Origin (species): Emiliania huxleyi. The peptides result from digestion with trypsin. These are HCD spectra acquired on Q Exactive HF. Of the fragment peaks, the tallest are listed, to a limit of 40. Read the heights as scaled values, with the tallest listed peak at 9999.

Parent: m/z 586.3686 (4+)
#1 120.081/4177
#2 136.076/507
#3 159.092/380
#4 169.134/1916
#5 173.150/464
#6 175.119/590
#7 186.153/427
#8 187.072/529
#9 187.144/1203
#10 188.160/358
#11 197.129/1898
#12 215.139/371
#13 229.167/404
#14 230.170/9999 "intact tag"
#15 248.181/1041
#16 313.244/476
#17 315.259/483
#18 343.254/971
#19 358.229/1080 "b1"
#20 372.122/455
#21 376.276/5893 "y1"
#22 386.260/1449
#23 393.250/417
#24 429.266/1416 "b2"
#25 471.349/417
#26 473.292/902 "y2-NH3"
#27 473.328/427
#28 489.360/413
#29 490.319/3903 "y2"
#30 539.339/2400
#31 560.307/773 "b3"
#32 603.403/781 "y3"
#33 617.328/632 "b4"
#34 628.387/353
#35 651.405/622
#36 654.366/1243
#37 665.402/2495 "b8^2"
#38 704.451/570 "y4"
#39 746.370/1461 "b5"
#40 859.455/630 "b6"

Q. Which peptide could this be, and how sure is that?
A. [TMT6plex]-QAMGELIK[TMT6plex]PVITINK[TMT6plex], probability 99%

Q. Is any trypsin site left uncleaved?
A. It has none.